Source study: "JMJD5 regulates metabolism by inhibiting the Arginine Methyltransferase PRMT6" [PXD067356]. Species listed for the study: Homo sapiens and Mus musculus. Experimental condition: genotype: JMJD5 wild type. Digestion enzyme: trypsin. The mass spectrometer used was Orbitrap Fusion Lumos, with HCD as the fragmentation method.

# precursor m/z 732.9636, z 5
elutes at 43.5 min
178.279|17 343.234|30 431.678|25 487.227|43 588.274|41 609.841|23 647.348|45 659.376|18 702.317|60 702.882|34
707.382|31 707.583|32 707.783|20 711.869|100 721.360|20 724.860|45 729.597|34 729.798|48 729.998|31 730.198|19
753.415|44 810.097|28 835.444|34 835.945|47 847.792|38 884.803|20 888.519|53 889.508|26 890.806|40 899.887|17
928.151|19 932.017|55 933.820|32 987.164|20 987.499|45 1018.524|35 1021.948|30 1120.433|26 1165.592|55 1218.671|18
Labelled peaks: 343.234 is y3 +PVK; 888.519 is y8; 1218.671 is y11 +SDK; 609.841 is y11^2+; 659.376 is y12^2+ +V; 753.415 is y14^2+ +TS; 932.017 is y17^2+ +PFL; 810.097 is y22^3+; 847.792 is y23^3+ +I; 890.806 is y24^3+ +E; 933.820 is y25^3+ +E; 987.164 is y26^3+ +C(cam); 487.227 is b4; 588.274 is b5 +T; 702.317 is b6 +N; 431.678 is b7^2+ +C(cam); 1120.433 is b9 +EE; 899.887 is b15^2+; 1021.948 is b17^2+ +PF; 987.499 is y26^3+ iso1
Top candidate: RSENTNC(cam)EEIEGEHLPFLTSVSDKPTVTFPVK, 90%
Modified residues: carbamidomethylation on C7
Calculated monoisotopic mass: 3659.7777 Da
Backbone bonds with an ion: 14 of 31
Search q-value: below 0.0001
Species: Homo sapiens
Precursor neutral mass: 3659.782 Da